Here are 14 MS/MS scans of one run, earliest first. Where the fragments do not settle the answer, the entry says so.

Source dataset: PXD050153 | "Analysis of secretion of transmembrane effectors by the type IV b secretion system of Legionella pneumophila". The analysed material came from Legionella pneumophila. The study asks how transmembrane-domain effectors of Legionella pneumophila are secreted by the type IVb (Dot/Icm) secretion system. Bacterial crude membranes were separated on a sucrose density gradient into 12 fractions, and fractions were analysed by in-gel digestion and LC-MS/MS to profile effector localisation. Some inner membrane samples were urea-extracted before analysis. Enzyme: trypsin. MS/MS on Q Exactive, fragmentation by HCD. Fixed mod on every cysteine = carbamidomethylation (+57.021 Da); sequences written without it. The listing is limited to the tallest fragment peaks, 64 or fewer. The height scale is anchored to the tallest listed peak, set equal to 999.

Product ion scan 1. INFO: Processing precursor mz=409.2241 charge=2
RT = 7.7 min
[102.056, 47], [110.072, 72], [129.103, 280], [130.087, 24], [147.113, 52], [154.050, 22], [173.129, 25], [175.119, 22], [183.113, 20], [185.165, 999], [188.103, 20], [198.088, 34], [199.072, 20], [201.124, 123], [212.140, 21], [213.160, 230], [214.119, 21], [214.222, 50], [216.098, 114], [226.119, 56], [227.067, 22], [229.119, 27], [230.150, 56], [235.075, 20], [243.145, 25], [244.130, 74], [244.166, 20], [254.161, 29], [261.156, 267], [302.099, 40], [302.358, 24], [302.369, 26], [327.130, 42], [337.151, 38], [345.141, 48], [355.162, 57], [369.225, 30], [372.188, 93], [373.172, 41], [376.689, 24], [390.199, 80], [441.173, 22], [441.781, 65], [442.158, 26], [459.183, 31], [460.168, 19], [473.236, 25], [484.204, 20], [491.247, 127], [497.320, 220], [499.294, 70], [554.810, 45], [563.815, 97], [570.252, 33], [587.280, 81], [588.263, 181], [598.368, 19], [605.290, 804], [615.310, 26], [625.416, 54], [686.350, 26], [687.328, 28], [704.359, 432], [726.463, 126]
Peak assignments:
  147.113 y1
  261.156 y2
  390.199 y3
  491.247 y4
  605.290 y5
  704.359 y6
  213.160 b2
  129.103 y1-H2O
  130.087 y1-NH3
  243.145 y2-H2O
  244.130 y2-NH3
  372.188 y3-H2O
  373.172 y3-NH3
  473.236 y4-H2O
  587.280 y5-H2O
  588.263 y5-NH3
  686.350 y6-H2O
  687.328 y6-NH3
  185.165 a2
  188.103 internal NT-CO
  198.088 internal NT-H2O
  214.119 internal VN
  216.098 internal NT
  327.130 internal NTE-H2O
  345.141 internal NTE
  459.183 internal NTEN
  102.056 E immonium
Leading candidate: IVNTENK (confidence 0.99)
Modified residues: none | Mass error: -0.6 ppm | Precursor neutral mass: 816.434 Da

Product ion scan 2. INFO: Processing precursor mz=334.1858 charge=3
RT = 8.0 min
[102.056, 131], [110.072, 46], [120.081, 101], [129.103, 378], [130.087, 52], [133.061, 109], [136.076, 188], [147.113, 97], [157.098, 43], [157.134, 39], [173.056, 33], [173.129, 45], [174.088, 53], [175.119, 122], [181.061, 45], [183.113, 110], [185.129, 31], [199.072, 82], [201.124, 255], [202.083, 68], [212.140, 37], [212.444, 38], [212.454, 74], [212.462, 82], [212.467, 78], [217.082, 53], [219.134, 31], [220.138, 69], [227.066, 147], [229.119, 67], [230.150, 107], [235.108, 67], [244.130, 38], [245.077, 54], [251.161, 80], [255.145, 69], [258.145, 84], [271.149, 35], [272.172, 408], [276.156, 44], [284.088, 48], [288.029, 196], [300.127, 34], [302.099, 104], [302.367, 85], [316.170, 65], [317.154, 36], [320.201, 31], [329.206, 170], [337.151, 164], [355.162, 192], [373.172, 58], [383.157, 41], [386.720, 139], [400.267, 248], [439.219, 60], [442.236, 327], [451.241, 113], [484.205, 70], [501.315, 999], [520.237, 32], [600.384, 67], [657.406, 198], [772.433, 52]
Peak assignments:
  175.119 y1
  272.172 y2
  400.267 y3
  501.315 y4
  251.161 y4 2+
  600.384 y5
  657.406 y6
  329.206 y6 2+
  772.433 y7
  386.720 y7 2+
  451.241 y8 2+
  229.119 b2
  255.145 y2-NH3
  320.201 y6-H2O 2+
  442.236 y8-H2O 2+
  383.157 b4-H2O
  201.124 a2
  129.103 internal GV-CO
  157.098 internal GV
  173.056 internal DG
  212.140 internal TK-H2O
  217.082 internal ED-CO
  227.066 internal ED-H2O
  230.150 internal TK
  245.077 internal ED
  258.145 internal GVT
  284.088 internal EDG-H2O
  302.099 internal EDG
  373.172 internal DGVT
  102.056 E immonium
Leading candidate: VEDGVTKPR (confidence 0.99)
Modified residues: none | Mass error: +0.7 ppm | Precursor neutral mass: 999.536 Da

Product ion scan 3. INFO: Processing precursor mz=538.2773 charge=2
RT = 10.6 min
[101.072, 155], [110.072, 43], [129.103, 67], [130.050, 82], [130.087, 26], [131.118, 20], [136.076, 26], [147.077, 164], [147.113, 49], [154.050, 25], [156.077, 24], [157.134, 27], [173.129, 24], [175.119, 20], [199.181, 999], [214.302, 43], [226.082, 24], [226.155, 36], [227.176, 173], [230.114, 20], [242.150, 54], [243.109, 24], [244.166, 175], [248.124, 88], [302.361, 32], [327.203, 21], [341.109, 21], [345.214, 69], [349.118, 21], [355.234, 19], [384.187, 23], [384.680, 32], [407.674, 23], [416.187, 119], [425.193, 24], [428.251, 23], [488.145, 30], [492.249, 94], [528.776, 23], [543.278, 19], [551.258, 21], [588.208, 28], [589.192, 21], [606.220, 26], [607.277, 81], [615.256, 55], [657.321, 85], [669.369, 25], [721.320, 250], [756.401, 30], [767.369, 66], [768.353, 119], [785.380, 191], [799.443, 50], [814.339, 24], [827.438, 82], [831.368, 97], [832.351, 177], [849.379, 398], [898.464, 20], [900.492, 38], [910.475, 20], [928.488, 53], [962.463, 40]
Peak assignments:
  147.113 y1
  244.166 y2
  345.214 y3
  492.249 y4
  607.277 y5
  721.320 y6
  849.379 y7
  425.193 y7 2+
  962.463 y8
  227.176 b2
  355.234 b3
  129.103 y1-H2O
  130.087 y1-NH3
  226.155 y2-H2O
  327.203 y3-H2O
  428.251 y4-CH4SO
  543.278 y5-CH4SO
  657.321 y6-CH4SO
  785.380 y7-CH4SO
  831.368 y7-H2O
  832.351 y7-NH3
  416.187 y7-H2O 2+
  898.464 y8-CH4SO
  199.181 a2
  242.150 internal IQ
  243.109 internal QN
  101.072 Q immonium
Leading candidate: LIQNDM(ox)TPK (confidence 0.99)
Modified residues: oxidation on M6 | Mass error: +2.0 ppm | Precursor neutral mass: 1074.540 Da

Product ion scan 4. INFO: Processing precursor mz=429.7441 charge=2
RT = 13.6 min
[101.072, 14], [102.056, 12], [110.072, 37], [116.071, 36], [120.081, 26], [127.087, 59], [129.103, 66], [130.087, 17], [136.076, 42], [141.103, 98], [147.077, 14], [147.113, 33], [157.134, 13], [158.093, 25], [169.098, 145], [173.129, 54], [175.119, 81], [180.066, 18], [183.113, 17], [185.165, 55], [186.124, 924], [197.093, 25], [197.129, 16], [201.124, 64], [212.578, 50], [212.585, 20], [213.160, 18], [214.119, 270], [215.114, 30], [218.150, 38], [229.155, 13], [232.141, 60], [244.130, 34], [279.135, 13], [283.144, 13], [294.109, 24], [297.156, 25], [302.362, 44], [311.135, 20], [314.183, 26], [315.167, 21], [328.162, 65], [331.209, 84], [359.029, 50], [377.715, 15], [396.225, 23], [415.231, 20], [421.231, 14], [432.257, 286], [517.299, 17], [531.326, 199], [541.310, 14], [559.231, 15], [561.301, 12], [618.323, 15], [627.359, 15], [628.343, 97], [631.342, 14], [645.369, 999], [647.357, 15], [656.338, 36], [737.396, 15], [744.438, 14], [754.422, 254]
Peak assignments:
  175.119 y1
  232.141 y2
  331.209 y3
  432.257 y4
  531.326 y5
  645.369 y6
  744.438 y7
  214.119 b2
  328.162 b3
  158.093 y1-NH3
  215.114 y2-NH3
  314.183 y3-NH3
  415.231 y4-NH3
  627.359 y6-H2O
  628.343 y6-NH3
  197.093 b2-NH3
  311.135 b3-NH3
  186.124 a2
  421.231 p-NH3 2+
  173.129 internal VT-CO
  183.113 internal VT-H2O
  201.124 internal VT
  297.156 internal NVT-H2O
  315.167 internal NVT
Leading candidate: NVNVTVGR (confidence 0.99)
Modified residues: none | Mass error: +2.0 ppm | Precursor neutral mass: 857.474 Da

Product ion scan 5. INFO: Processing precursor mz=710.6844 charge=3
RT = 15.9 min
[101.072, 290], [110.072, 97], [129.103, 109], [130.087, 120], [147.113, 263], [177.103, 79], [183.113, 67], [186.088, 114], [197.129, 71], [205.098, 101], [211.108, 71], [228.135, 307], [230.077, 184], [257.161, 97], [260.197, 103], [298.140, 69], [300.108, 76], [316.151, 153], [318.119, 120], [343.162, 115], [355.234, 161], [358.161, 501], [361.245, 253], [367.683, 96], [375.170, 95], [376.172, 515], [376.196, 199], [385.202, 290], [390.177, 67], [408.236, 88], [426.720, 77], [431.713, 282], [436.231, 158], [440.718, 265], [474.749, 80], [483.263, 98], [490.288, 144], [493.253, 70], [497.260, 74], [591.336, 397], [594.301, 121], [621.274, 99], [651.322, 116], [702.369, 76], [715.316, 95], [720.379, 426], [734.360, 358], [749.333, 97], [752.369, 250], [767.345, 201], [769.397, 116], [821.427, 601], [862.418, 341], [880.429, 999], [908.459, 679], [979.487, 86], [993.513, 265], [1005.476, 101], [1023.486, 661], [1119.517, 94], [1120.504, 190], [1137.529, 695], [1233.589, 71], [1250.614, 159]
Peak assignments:
  147.113 y1
  260.197 y2
  361.245 y3
  490.288 y4
  591.336 y5
  720.379 y6
  821.427 y7
  908.459 y8
  1023.486 y9
  1137.529 y10
  1250.614 y11
  228.135 b2
  436.231 b4
  493.253 b5
  594.301 b6
  651.322 b7
  752.369 b8
  880.429 b9
  440.718 b9 2+
  993.513 b10
  497.260 b10 2+
  129.103 y1-H2O
  130.087 y1-NH3
  702.369 y6-H2O
  1005.476 y9-H2O
  1119.517 y10-H2O
  1120.504 y10-NH3
  1233.589 y11-NH3
  211.108 b2-NH3
  734.360 b8-H2O
  367.683 b8-H2O 2+
  862.418 b9-H2O
  431.713 b9-H2O 2+
  408.236 a4
  186.088 internal NA
  230.077 internal ND
  343.162 internal LND
  101.072 Q immonium
  110.072 H immonium
Leading candidate: INAHGTGTQLNDSTETETIK (confidence 0.99)
Modified residues: none | Mass error: +3.6 ppm | Precursor neutral mass: 2129.031 Da

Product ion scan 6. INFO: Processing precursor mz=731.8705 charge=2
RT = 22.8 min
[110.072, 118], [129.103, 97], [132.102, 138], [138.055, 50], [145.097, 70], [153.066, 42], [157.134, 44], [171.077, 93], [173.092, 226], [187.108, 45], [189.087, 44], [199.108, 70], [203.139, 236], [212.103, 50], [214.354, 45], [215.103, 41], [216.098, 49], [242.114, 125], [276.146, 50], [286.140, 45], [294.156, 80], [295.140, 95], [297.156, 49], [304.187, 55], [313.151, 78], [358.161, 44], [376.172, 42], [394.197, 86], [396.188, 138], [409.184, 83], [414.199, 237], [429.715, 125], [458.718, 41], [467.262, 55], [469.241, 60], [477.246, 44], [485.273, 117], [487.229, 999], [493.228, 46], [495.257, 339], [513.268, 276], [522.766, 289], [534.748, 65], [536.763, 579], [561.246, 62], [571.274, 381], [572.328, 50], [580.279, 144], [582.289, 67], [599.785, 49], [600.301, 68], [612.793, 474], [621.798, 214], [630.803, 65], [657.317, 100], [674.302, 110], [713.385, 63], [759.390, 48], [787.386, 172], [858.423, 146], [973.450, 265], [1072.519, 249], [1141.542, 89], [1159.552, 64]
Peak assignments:
  132.102 y1
  203.139 y2
  304.187 y3
  294.156 b3
  674.302 b6
  787.386 b7
  394.197 b7 2+
  858.423 b8
  429.715 b8 2+
  973.450 b9
  487.229 b9 2+
  1072.519 b10
  536.763 b10 2+
  1159.552 b11
  580.279 b11 2+
  630.803 b12 2+
  276.146 b3-H2O
  1141.542 b11-H2O
  571.274 b11-H2O 2+
  621.798 b12-H2O 2+
  657.317 b13-H2O 2+
  129.103 a2
  759.390 a7
  145.097 internal TA-CO
  171.077 internal ST-H2O
  173.092 internal TA
  187.108 internal VS
  189.087 internal ST
  215.103 internal DV
  286.140 internal ADV
  110.072 H immonium
Leading candidate: GVHENHLADVSTAL (confidence 0.99)
Modified residues: none | Mass error: +3.6 ppm | Precursor neutral mass: 1461.726 Da

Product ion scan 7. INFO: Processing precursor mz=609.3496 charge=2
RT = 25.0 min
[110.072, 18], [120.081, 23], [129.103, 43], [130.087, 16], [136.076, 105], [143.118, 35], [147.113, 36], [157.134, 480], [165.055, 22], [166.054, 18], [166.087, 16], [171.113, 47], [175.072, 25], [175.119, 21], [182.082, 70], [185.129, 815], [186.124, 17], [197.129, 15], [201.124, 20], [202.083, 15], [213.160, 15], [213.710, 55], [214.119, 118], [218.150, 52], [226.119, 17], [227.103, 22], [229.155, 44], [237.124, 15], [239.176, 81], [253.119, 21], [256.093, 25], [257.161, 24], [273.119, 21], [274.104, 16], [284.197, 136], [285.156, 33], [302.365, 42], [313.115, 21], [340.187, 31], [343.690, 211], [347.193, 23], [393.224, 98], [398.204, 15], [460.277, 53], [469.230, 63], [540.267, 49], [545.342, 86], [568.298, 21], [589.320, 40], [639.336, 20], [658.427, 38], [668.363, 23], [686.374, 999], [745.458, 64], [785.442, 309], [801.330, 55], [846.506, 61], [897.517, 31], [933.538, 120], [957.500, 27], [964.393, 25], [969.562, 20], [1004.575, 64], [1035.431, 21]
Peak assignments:
  175.119 y1
  545.342 y5
  658.427 y6
  745.458 y7
  846.506 y8
  933.538 y9
  1004.575 y10
  214.119 b3
  285.156 b4
  257.161 y2-NH3
  186.124 a3
Leading candidate: GGVASTSIGTIVR (confidence 0.90)
Modified residues: none | Mass error: +5.8 ppm | Precursor neutral mass: 1216.685 Da

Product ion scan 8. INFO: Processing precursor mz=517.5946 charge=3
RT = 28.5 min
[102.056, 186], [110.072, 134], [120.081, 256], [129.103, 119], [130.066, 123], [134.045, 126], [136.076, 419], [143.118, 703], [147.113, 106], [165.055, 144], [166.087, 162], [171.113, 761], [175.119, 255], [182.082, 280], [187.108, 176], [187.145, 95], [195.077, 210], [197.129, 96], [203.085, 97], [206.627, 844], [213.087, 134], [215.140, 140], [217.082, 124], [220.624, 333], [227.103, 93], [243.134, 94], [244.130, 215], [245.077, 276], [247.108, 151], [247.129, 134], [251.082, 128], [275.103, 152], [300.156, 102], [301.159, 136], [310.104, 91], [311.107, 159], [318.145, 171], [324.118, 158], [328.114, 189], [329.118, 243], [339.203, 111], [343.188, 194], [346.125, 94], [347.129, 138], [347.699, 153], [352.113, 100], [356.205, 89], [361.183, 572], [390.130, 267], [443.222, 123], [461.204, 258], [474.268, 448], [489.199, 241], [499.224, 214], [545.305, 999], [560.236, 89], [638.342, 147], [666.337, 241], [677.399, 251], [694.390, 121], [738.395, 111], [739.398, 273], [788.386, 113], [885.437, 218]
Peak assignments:
  147.113 y1
  788.386 y6
  885.437 y7
  443.222 y7 2+
  343.188 b2
  220.624 b3 2+
  666.337 b5
  129.103 y1-H2O
  638.342 a5
  102.056 E immonium
  136.076 Y immonium
Leading candidate: RWPPEPSYDYIK (confidence 0.65); alternatively something else (confidence 0.35)
Precursor neutral mass: 1549.762 Da

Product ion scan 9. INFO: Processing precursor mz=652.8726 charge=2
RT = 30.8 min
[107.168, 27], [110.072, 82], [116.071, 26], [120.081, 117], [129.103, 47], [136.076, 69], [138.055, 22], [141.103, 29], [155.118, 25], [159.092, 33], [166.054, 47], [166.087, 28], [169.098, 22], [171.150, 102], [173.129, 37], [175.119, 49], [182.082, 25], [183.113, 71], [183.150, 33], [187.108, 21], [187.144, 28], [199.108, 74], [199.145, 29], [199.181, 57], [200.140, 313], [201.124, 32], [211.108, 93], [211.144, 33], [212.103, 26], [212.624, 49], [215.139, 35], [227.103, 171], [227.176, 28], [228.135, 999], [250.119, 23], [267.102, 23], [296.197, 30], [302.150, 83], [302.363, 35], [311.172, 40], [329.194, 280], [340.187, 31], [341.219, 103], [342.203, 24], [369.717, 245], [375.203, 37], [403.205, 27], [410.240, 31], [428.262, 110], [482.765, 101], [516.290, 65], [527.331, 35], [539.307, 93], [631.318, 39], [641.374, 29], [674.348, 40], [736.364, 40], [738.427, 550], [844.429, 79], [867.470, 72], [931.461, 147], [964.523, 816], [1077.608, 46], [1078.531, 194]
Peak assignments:
  175.119 y1
  329.194 y3
  428.262 y4
  527.331 y5
  641.374 y6
  738.427 y7
  369.717 y7 2+
  867.470 y8
  964.523 y9
  482.765 y9 2+
  1077.608 y10
  539.307 y10 2+
  228.135 b2
  341.219 b3
  211.108 b2-NH3
  200.140 a2
  171.150 internal VV-CO
  183.150 internal LP-CO
  199.108 internal PE-CO
  199.145 internal VV
  211.144 internal LP
  212.103 internal PN
  227.103 internal PE
  296.197 internal VVP
  311.172 internal PNV
  340.187 internal LPE
  410.240 internal PNVV
Leading candidate: LNLPEPNVVPGR (confidence 0.99)
Modified residues: none | Mass error: +4.5 ppm | Precursor neutral mass: 1303.731 Da

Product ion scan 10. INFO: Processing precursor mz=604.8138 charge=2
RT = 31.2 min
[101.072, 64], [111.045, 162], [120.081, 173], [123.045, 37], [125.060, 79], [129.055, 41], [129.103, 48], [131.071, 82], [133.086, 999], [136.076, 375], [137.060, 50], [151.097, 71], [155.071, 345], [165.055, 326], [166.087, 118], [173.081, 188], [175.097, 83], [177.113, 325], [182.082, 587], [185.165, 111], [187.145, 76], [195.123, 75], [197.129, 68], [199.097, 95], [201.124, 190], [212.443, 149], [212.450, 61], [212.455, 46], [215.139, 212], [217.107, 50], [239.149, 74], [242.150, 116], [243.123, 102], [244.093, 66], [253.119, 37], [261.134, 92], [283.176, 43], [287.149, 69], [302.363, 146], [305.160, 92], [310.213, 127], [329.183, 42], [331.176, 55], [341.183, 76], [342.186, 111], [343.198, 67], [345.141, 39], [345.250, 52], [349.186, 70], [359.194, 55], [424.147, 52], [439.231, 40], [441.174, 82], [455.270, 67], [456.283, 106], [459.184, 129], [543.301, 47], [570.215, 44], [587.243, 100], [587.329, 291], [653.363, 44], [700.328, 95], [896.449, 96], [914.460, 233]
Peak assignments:
  182.082 y1
  215.139 b2
  456.283 b4
  914.460 b9
  197.129 b2-H2O
  310.213 b3-H2O
  653.363 b7-H2O
  896.449 b9-H2O
  187.145 a2
  343.198 internal TLQ
  345.141 internal TQD
  101.072 Q immonium
  136.076 Y immonium
Leading candidate: ITLQGGTQDIY (confidence 0.85); alternatively something else (confidence 0.15)
Modified residues: none | Mass error: +3.8 ppm | Precursor neutral mass: 1207.613 Da

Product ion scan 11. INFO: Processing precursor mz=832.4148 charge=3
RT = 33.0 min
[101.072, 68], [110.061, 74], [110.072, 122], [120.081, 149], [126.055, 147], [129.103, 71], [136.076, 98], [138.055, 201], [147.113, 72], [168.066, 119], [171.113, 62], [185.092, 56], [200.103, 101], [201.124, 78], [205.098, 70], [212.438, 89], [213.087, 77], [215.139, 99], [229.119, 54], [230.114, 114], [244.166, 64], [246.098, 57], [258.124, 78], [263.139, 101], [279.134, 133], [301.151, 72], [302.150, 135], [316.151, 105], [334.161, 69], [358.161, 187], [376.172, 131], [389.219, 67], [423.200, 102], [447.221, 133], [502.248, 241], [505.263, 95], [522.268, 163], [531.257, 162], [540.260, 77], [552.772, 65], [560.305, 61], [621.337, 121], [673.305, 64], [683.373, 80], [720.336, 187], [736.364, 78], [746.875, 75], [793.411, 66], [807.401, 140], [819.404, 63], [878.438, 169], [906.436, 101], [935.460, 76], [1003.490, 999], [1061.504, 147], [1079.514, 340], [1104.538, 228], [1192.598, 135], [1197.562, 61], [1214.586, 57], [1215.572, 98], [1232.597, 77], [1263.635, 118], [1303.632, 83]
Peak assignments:
  147.113 y1
  447.221 y4
  560.305 y5
  720.336 y6
  819.404 y7
  906.436 y8
  1003.490 y9
  502.248 y9 2+
  1104.538 y10
  552.772 y10 2+
  1232.597 y11
  1303.632 y12
  229.119 b2
  423.200 b4
  522.268 b5
  621.337 b6
  736.364 b7
  807.401 b8
  878.438 b9
  935.460 b10
  1079.514 b12
  540.260 b12 2+
  1192.598 b13
  1263.635 b14
  746.875 b16 2+
  129.103 y1-H2O
  316.151 y3-NH3
  1214.586 y11-H2O
  1215.572 y11-NH3
  1061.504 b12-H2O
  531.257 b12-H2O 2+
  201.124 a2
  171.113 internal IG
  185.092 internal PS
  200.103 internal AQ
  230.114 internal QT
  301.151 internal AQT
  101.072 Q immonium
  110.072 H immonium
Leading candidate: DIGHVVDAAGSGLAQTPSVCINGEK (confidence 0.99)
Modified residues: only the fixed ones | Mass error: +4.2 ppm | Precursor neutral mass: 2494.223 Da

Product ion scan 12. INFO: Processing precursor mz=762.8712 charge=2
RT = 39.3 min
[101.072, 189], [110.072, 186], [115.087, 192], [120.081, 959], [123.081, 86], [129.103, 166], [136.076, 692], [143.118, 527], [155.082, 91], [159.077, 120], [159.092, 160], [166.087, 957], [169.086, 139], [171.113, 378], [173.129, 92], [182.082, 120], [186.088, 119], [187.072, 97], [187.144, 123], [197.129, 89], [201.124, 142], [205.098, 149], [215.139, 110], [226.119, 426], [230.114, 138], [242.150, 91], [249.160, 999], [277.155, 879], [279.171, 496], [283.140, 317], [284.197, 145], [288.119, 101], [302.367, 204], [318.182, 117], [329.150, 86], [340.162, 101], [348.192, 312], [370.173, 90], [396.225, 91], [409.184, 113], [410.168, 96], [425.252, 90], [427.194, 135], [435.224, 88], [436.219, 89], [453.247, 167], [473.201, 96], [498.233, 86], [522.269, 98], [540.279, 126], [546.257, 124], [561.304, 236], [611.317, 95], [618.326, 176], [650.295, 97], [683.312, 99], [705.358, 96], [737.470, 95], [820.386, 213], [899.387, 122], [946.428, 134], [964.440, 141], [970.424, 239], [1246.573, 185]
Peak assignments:
  166.087 y1
  279.171 y2
  561.304 y5
  618.326 y6
  705.358 y7
  277.155 b2
  348.192 b3
  435.224 b4
  820.386 b8
  964.440 b10
  1246.573 b13
  318.182 y3-H2O
  546.257 b5-H2O
  946.428 b10-H2O
  249.160 a2
  143.118 internal GL-CO
  155.082 internal GP
  159.077 internal AS
  171.113 internal GL
  186.088 internal AN
  226.119 internal PQ
  283.140 internal GPQ
  288.119 internal ASE
  340.162 internal GPQG
  370.173 internal SGPQ
  396.225 internal PQGL
  101.072 Q immonium
  120.081 F immonium
  136.076 Y immonium
Leading candidate: YLASEANASGPQGLF (confidence 0.99)
Modified residues: none | Mass error: +1.5 ppm | Precursor neutral mass: 1523.728 Da

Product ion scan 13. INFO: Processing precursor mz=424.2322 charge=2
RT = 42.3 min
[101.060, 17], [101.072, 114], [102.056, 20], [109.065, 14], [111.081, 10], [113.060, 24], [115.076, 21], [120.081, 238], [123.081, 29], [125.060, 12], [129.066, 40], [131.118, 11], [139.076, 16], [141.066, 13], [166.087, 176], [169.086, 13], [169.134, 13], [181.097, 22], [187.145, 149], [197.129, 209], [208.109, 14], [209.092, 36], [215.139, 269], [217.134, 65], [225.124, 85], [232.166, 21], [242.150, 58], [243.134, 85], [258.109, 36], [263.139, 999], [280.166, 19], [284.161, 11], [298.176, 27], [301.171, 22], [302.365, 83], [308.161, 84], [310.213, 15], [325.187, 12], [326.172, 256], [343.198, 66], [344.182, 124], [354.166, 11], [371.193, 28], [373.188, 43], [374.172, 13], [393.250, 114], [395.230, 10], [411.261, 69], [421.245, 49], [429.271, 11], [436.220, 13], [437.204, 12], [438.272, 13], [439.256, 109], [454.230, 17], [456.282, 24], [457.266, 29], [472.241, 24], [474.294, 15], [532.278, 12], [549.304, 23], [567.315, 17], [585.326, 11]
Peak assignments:
  166.087 y1
  263.139 y2
  243.134 b2
  344.182 b3
  457.266 b4
  585.326 b5
  373.188 y3-H2O
  374.172 y3-NH3
  225.124 b2-H2O
  326.172 b3-H2O
  439.256 b4-H2O
  567.315 b5-H2O
  102.056 a1
  215.139 a2
  429.271 a4
  242.150 internal LQ
  325.187 internal TLQ-H2O
  343.198 internal TLQ
  456.282 internal LTLQ
  101.072 Q immonium
  120.081 F immonium
Leading candidate: ELTLQPF (confidence 0.98)
Modified residues: none | Mass error: +1.3 ppm | Precursor neutral mass: 846.450 Da

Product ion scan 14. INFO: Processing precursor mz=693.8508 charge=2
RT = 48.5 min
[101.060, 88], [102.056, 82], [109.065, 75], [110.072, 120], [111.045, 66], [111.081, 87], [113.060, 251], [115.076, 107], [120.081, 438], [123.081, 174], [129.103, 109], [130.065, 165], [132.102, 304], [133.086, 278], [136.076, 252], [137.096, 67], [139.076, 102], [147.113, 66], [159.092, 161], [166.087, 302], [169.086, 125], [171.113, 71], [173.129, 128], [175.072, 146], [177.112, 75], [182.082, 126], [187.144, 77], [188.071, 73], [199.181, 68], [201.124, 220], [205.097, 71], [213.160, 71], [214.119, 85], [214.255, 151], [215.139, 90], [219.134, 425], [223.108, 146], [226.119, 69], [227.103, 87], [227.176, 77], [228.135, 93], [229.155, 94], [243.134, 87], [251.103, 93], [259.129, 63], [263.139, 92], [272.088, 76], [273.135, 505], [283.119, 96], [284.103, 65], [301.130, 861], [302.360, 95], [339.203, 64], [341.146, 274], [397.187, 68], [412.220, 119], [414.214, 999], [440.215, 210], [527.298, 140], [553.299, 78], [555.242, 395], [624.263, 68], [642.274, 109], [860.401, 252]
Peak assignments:
  132.102 y1
  219.134 y2
  860.401 y8
  301.130 b2
  414.214 b3
  527.298 b4
  201.124 y2-H2O
  283.119 b2-H2O
  284.103 b2-NH3
  397.187 b3-NH3
  273.135 a2
  341.146 internal PEN
  440.215 internal PENV
  555.242 internal PENVD
  642.274 internal PENVDS
  102.056 E immonium
  159.092 W immonium
Leading candidate: NWILPENVDSSL (confidence 0.80); alternatively something else (confidence 0.20)
Precursor neutral mass: 1385.687 Da